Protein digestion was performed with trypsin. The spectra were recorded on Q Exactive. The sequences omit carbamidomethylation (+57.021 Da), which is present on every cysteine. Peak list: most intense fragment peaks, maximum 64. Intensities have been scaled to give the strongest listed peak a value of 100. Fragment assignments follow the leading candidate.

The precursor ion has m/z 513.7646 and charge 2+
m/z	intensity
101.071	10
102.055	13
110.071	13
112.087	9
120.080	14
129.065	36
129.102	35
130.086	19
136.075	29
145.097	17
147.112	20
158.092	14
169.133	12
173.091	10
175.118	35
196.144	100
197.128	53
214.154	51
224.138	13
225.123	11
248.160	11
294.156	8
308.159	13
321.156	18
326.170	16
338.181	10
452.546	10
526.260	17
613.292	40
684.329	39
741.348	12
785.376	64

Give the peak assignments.
175.12 [y1 +R] | 338.18 [y2 +Y] | 526.26 [y4 +ST] | 613.29 [y5 +S] | 684.33 [y6 +A] | 785.38 [y7 +T] | 158.09 [y1-NH3] | 321.16 [y2-NH3] | 224.14 [b2-H2O] | 225.12 [b2-NH3] | 326.17 [b3-NH3] | 101.07 [a1] | 214.15 [a2] | 145.10 [internal TA-CO] | 173.09 [internal TA] | 112.09 [imm R-NH3] | 136.08 [imm Y]

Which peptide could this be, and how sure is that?
1) QITASSTYR (99%)

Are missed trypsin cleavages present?
Missed cleavages: none.

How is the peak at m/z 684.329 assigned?
What appears at m/z 684.329 is y6, namely the last 6 residues (ASSTYR), charge 1+.